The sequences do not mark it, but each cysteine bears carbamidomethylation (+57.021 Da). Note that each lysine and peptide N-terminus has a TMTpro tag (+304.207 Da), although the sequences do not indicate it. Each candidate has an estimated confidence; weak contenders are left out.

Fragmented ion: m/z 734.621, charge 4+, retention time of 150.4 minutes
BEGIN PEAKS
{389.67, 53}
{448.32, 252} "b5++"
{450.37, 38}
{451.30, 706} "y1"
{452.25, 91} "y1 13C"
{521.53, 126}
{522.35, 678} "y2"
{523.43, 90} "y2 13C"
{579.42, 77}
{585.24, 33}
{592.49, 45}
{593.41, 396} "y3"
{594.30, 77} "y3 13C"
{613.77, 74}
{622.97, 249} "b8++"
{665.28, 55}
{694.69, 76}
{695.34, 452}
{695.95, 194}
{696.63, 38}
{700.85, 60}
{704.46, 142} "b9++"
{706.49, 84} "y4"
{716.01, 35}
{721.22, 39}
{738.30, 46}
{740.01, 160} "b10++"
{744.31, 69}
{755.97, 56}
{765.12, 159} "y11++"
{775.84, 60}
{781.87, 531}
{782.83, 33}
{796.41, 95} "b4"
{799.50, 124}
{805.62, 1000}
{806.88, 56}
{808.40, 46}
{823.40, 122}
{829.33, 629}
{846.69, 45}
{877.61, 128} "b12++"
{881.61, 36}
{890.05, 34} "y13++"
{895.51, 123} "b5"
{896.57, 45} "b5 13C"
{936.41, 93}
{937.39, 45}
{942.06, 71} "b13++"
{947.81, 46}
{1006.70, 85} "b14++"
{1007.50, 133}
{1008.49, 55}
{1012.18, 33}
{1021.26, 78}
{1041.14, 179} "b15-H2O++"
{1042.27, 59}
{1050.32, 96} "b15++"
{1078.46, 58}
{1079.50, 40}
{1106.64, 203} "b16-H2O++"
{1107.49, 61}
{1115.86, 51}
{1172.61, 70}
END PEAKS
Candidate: DFTQVFDSYAQFEESMIAAK (prob. 99%)
Modified residues: only the fixed ones; Cleavages seen: 14 of 19; From protein: Pre-mRNA-splicing factor SYF1 (XAB2, Q9HCS7); Protein positions: 291-310; Taxon: Homo sapiens; Measured neutral mass: 2934.455 Da; Order not fixed by the main ion series: D1-Q4, F6-D7, Q11-F12

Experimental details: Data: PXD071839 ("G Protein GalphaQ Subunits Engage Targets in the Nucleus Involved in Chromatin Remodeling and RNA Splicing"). Sample species: Homo sapiens. Sample details: strain: HEK293A; material: cells; extract: streptavidin pulldown of biotinylated proteins; multiplexed conditions: Galphaq(Q209L)-TurboID, Galphaq(wild type)-TurboID, TurboID-CaaX control. Enzyme: trypsin. Instrument = Orbitrap Fusion; fragmentation = CID. Fragment tolerance: 0.5 m/z.